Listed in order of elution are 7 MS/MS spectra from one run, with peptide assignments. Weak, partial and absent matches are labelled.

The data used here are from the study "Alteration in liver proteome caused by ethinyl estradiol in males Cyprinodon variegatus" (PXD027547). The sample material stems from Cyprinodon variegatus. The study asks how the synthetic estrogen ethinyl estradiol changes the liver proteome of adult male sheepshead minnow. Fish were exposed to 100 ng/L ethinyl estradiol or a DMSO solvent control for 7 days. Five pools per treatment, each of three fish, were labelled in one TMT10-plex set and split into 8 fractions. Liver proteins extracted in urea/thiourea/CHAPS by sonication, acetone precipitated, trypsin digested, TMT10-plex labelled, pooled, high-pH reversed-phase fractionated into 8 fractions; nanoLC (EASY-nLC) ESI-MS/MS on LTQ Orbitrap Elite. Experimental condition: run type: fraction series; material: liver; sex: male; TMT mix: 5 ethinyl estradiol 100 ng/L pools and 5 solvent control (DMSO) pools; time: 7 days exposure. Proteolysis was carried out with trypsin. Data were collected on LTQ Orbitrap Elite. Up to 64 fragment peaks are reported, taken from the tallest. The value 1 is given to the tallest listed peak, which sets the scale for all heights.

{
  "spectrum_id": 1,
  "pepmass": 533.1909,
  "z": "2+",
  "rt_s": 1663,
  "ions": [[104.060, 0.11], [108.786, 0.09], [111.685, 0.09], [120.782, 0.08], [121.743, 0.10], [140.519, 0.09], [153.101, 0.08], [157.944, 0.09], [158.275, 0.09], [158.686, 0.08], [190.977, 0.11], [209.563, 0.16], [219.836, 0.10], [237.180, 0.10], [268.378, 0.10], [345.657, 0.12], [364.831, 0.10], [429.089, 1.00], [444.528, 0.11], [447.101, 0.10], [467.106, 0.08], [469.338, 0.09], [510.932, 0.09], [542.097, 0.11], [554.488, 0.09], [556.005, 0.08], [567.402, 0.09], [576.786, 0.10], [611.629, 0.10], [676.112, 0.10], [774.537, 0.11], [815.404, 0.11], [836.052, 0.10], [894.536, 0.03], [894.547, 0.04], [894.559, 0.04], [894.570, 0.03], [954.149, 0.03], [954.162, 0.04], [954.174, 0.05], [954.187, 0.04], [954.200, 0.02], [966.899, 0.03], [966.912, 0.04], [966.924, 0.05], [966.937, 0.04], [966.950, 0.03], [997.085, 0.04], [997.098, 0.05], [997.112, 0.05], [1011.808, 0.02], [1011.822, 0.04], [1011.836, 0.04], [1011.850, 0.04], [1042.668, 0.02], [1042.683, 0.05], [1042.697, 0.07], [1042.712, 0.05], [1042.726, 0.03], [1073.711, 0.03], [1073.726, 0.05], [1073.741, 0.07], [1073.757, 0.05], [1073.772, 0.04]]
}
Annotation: none made
Match: unknown

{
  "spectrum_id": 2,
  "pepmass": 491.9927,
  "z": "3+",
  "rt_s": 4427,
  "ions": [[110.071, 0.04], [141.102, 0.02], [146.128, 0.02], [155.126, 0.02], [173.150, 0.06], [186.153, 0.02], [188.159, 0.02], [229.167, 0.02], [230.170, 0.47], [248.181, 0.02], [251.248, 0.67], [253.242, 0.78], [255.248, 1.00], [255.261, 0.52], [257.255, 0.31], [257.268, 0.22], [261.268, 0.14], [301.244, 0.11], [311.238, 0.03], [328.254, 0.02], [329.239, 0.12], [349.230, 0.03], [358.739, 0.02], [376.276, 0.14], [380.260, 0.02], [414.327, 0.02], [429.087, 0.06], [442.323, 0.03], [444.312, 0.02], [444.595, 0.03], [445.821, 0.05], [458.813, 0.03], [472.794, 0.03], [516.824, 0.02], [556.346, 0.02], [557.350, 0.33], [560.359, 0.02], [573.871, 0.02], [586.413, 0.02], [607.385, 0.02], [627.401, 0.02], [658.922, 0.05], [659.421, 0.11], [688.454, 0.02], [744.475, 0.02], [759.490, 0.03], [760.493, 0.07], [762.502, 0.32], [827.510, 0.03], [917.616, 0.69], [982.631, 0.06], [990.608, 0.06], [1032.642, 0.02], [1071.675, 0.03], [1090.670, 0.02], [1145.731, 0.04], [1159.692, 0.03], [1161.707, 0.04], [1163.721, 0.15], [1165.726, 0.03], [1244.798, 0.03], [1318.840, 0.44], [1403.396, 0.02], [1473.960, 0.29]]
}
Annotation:
  917.616 y4
  230.170 cleaved tag
  557.350 b3
  1473.960 parent
  376.276 y1
  329.239 b1
  301.244 a1
  1145.731 y6
  442.323 b2
  414.327 a2
  516.824 y5(2+)
  1032.642 y5
Match: [TMT6plex]-VIDPSK[TMT6plex]K[TMT6plex]
Confidence: 0.45

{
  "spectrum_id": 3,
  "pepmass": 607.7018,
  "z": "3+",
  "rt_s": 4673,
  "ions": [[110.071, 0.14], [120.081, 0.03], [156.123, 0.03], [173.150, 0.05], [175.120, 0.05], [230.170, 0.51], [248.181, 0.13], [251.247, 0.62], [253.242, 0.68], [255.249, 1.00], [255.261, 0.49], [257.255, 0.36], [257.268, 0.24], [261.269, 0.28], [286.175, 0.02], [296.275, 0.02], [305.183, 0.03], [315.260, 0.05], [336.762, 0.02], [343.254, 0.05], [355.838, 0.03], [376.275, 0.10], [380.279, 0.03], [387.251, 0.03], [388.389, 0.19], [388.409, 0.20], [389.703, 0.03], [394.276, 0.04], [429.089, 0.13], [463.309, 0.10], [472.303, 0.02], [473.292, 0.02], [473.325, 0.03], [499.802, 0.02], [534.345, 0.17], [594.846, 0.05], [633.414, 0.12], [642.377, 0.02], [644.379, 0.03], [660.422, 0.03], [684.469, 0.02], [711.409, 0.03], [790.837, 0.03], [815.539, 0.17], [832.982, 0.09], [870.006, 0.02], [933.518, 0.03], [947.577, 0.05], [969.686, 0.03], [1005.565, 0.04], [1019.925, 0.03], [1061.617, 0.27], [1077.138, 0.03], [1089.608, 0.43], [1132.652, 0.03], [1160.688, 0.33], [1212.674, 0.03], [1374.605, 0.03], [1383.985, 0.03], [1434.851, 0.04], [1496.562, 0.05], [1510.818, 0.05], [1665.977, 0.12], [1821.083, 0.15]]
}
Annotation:
  230.170 cleaved tag
  1089.608 b5
  1061.617 a5
  534.345 y3
  815.539 b3
  1821.083 parent
  633.414 y4
  376.275 y1
  463.309 y2
  594.846 b6(2+)
  343.254 b1
  315.260 a1
  644.379 b7(2+)
Match: [TMT6plex]-IK[TMT6plex]DC[Carbamidomethyl]NVVASK[TMT6plex]
Confidence: 0.95

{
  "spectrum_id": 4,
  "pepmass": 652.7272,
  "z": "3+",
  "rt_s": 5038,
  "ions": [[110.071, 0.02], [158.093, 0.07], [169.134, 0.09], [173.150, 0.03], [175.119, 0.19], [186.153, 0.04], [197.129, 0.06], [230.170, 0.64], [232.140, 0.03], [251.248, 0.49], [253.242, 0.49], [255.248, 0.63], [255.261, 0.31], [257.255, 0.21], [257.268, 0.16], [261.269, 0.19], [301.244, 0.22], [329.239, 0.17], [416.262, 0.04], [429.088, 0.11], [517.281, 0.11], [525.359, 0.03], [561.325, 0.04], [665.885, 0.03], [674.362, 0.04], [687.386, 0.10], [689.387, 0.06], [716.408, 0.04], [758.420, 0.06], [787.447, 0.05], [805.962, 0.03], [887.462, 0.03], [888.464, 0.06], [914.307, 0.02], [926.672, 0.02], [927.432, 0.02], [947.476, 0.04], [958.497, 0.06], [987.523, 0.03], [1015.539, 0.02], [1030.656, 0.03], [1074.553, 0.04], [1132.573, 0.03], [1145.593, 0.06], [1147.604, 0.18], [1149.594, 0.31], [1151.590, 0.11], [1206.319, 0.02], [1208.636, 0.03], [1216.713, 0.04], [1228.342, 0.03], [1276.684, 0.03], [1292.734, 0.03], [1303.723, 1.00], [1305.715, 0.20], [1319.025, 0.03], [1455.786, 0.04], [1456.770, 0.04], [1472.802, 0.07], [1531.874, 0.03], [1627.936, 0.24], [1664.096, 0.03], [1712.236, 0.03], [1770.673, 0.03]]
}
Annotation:
  230.170 cleaved tag
  1627.936 y13
  301.244 a1
  175.119 y1
  329.239 b1
  158.093 y1-NH3
  716.408 y11(2+)
  1216.713 y9
  1030.656 y7
  525.359 b3
  665.885 y10(2+)
  805.962 y13-NH3(2+)
Match: [TMT6plex]-VPVTNGEGQVTLK[TMT6plex]R
Confidence: 0.80

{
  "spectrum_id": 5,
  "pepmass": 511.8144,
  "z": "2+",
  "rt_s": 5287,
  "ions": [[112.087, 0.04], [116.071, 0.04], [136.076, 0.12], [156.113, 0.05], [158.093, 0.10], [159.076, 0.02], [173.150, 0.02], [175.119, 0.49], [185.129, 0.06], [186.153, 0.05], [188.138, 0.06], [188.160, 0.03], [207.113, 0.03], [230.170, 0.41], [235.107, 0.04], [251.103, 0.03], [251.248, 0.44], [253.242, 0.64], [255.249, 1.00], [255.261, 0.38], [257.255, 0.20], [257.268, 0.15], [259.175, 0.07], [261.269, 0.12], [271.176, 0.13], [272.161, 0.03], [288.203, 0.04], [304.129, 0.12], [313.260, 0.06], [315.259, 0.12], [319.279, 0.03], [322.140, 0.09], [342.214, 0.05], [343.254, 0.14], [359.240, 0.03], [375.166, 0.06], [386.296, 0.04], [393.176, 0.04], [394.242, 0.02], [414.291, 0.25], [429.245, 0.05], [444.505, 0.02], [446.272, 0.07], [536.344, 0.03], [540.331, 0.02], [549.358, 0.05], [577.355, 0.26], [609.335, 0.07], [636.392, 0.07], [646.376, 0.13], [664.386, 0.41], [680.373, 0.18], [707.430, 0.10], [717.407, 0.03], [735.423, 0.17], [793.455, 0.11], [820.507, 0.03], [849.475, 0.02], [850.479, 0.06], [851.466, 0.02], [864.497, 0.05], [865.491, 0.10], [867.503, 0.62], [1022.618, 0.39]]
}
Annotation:
  175.119 y1
  230.170 cleaved tag
  664.386 b4
  1022.618 parent
  577.355 b3
  414.291 b2
  680.373 y6
  735.423 b5
  343.254 b1
  271.176 y2-NH3
  646.376 b4-H2O
  304.129 internal-AYS-H2O
  315.259 a1
  136.076 imm(Y)
  158.093 y1-NH3
  707.430 a5
  322.140 internal-AYS
  636.392 a4
  446.272 y4
  609.335 y5
  342.214 y3-NH3
  429.245 y4-NH3
  549.358 a3
  112.087 imm(R-NH3)
  386.296 a2
  288.203 y2
  393.176 internal-AYSA
  272.161 internal-SAL
  717.407 b5-H2O
  359.240 y3
Match: [TMT6plex]-LAYSALR
Confidence: 0.95

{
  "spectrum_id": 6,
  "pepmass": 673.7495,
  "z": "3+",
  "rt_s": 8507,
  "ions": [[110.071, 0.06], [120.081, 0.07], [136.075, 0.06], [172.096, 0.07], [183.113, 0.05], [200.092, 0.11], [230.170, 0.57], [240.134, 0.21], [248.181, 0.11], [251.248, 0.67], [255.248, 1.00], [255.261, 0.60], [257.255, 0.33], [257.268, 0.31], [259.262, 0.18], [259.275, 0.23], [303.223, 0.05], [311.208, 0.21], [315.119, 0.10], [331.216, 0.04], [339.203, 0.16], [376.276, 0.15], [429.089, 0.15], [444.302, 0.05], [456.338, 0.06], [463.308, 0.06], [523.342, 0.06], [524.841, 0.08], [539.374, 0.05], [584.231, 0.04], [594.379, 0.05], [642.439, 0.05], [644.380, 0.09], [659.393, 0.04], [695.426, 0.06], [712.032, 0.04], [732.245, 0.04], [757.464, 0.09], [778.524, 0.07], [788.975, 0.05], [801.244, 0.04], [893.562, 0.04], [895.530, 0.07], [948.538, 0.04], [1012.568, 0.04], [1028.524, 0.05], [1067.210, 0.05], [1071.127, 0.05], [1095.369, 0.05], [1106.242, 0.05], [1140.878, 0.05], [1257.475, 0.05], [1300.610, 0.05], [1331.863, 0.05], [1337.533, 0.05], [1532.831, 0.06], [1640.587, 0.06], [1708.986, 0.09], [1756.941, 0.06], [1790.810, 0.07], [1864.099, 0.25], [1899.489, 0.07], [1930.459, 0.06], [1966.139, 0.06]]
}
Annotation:
  230.170 cleaved tag
  376.276 y1
  644.380 b4
  757.464 b5
  524.841 y5(2+)
  463.308 y2
  444.302 b2
  303.223 a1
  331.216 b1
Match: [TMT6plex]-TLAELVDDK[TMT6plex]LSK[TMT6plex]
Confidence: 0.90

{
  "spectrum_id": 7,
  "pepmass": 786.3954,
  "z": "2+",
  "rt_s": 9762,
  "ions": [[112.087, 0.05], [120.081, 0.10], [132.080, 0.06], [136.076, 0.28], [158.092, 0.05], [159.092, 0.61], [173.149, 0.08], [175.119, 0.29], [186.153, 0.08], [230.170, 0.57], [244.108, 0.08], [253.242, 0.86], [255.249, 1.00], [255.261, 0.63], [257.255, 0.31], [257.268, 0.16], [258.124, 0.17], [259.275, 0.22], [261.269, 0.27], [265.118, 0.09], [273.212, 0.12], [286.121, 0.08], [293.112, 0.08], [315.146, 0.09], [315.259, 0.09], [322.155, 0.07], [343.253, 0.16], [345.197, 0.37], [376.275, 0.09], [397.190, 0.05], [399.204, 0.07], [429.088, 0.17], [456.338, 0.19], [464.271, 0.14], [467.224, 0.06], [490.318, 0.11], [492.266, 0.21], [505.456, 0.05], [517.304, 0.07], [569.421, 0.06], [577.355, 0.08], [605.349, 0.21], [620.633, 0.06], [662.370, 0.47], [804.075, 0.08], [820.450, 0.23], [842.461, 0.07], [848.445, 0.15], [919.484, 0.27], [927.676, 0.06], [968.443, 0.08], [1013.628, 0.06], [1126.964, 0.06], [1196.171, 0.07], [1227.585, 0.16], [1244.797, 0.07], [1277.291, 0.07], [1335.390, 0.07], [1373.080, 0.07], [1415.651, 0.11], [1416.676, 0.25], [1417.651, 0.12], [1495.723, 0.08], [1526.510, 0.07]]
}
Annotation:
  159.092 imm(W)
  230.170 cleaved tag
  662.370 b4
  345.197 b1
  175.119 y1
  136.076 imm(Y)
  919.484 b6
  820.450 a5
  605.349 b3
  492.266 b2
  1227.585 y9
  848.445 b5
  464.271 a2
  120.081 imm(F)
  315.146 internal-GWA
  577.355 a3
  467.224 y3
  158.092 y1-NH3
  112.087 imm(R-NH3)
Match: [TMT6plex]-DFIGWAWYER
Confidence: 0.95